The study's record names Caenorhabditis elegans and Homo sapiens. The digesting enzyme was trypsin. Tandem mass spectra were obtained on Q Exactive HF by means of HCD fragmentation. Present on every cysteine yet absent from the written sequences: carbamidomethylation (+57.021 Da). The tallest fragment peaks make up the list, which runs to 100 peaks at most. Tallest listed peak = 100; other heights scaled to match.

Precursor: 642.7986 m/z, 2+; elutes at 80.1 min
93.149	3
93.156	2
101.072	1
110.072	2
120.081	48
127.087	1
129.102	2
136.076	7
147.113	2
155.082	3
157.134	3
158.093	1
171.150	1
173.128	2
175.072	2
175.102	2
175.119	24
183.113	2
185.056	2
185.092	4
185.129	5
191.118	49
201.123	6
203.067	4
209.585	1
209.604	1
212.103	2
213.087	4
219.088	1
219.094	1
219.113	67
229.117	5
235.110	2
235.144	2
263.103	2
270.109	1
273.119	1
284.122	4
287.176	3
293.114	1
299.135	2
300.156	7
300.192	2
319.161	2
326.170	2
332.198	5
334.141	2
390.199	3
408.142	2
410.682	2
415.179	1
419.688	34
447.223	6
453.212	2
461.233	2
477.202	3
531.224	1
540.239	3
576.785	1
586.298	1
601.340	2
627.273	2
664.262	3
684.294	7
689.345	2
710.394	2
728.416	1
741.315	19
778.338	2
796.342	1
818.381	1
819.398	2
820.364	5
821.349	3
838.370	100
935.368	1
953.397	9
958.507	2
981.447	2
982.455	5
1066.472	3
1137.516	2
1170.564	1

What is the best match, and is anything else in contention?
{"FALDPGGSSYDR": 0.99}

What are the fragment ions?
120.081 → imm F
127.087 → int. PG-CO
136.076 → imm Y
155.082 → int. PG
157.134 → int. AL-CO
158.093 → y1-NH3+
175.072 → int. SS
175.119 → y1+
185.092 → int. DP-CO
185.129 → int. AL
191.118 → a2+
201.123 → int. LD-CO
212.103 → int. PGG
213.087 → int. DP
219.113 → b2+
229.117 → int. LD
270.109 → int. DPG
273.119 → y2-NH3+
299.135 → int. PGGS
300.156 → int. ALD
326.170 → int. LDP
332.198 → b3+
334.141 → y6-NH3++
410.682 → y8-H2O++
419.688 → y8++
447.223 → b4+
453.212 → y3+
477.202 → y9++
540.239 → y4+
627.273 → y5+
684.294 → y6+
741.315 → y7+
820.364 → y8-H2O+
821.349 → y8-NH3+
838.370 → y8+
953.397 → y9+
1066.472 → y10+
1137.516 → y11+

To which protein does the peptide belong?
NADH dehydrogenase [ubiquinone] 1 beta subcomplex subunit 9 (C16A3.5, Q18036, Caenorhabditis elegans), residues 85 to 96.

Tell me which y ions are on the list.
y1, y3, y4, y5, y6, y7, y8, y9, y10 and y11.